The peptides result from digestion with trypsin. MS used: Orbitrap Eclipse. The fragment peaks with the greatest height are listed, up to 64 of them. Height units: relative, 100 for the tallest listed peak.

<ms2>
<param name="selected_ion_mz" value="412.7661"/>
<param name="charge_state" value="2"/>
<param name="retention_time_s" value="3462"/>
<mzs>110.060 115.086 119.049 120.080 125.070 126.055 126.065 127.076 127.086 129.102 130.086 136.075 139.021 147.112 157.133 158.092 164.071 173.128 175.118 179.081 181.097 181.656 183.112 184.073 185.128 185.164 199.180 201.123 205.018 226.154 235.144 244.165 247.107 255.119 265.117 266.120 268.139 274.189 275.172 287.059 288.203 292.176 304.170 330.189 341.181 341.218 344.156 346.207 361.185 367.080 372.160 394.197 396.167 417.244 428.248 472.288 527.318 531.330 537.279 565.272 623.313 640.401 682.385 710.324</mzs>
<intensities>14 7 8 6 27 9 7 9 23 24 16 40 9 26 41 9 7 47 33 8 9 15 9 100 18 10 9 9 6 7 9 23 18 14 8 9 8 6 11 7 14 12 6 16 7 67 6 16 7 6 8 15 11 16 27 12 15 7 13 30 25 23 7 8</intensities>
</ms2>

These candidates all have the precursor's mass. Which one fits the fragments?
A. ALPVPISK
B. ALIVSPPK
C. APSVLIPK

B fits best. b and y ions that find a matching peak: 3 for A, 7 for B and 2 for C.

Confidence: 99%
Peak labels: 129.102 = y(1)-H2O | 130.086 = y(1)-NH3 | 147.112 = y(1) | 157.133 = a(2) | 185.128 = b(2) | 226.154 = y(2)-H2O | 244.165 = y(2) | 341.218 = y(3) | 428.248 = y(4) | 527.318 = y(5) | 640.401 = y(6)